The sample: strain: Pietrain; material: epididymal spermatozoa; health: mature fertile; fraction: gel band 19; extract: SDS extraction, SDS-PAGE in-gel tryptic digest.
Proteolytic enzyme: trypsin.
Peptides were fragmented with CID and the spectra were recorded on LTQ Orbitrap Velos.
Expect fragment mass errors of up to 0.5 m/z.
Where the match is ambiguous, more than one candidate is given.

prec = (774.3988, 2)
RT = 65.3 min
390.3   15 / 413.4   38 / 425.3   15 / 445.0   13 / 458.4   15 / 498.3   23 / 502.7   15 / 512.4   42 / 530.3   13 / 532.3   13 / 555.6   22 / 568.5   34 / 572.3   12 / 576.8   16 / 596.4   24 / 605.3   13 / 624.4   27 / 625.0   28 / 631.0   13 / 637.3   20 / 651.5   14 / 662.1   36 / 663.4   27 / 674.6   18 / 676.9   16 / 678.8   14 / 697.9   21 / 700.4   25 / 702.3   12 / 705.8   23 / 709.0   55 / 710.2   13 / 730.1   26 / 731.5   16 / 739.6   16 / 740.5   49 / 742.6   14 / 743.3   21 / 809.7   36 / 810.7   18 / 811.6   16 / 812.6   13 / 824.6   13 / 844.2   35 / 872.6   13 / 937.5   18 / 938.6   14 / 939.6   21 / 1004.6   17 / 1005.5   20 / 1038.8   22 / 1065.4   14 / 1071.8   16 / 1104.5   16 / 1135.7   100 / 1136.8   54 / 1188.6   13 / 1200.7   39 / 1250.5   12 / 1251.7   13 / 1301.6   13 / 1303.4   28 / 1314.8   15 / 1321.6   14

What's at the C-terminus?
Leucine or isoleucine, symbol L/I.

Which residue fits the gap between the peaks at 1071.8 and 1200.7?
Taking the difference yields 128.9, in agreement with glutamate (E), residue mass 129.0.

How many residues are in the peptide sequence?
15 residues in total.

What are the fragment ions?
b4 413.4, y11^2 568.5, y5 605.3, b14^2 or y14-H2O^2 709.0, b8 739.6, y7 809.7, y7 iso1 810.7, y9 937.5, y9 iso1 938.6, y10 1038.8, b11 1071.8, y11 1135.7, y11 iso1 1136.8, b12 1200.7, y12 1250.5, y13 1321.6

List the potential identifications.
LLADPTGAFGKETDL, near certain, 99%

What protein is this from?
Peroxiredoxin-5 (PRDX5, A0A8D0VPF4), residues 105 to 119.

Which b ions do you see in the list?
b4, b8, b11 and b12.